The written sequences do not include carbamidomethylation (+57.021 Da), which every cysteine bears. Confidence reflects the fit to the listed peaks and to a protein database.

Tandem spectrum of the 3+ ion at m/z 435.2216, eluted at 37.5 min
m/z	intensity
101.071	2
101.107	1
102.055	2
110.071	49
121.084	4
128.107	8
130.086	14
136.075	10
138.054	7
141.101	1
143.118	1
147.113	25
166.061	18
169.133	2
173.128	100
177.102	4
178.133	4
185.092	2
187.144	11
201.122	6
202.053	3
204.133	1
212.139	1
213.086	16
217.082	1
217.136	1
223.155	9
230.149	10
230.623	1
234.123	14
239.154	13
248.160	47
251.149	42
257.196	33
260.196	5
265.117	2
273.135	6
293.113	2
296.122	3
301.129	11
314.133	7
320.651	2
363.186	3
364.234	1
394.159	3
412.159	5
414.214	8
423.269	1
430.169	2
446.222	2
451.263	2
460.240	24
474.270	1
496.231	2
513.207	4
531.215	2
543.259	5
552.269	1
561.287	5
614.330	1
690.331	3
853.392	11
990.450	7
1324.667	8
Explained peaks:
147.113	y1
248.160	y2
363.186	y3
460.240	y4
230.623	y4²⁺
561.287	y5
690.331	y6
853.392	y7
990.450	y8
552.269	y9²⁺
201.122	b2
451.263	b4
614.330	b5
130.086	y1-NH3
230.149	y2-H2O
173.128	a2
423.269	a4
185.092	internal PD-CO
213.086	internal PD
217.082	internal DT
223.155	internal LH-CO
251.149	internal LH
265.117	internal YE-CO
273.135	internal HY-CO
293.113	internal YE
296.122	internal TPD-H2O
301.129	internal HY
314.133	internal TPD
364.234	internal LLH
394.159	internal YET
412.159	internal HYE-H2O
414.214	internal LHY
430.169	internal HYE
531.215	internal HYET
543.259	internal LHYE
101.107	K immonium
102.055	E immonium
110.071	H immonium
136.075	Y immonium
Hits:
* SLLHYETPDTK (0.99)
PTMs: none
Chemical formula: C58H90N14O20
Cleavages seen: 9 of 10
Residues the ladder does not order: S1-L2

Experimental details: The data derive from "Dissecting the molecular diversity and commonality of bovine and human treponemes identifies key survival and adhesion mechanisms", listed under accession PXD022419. Experimental condition: material: cell pellet. Peptides were generated by digestion with trypsin. MS instrument: Q Exactive.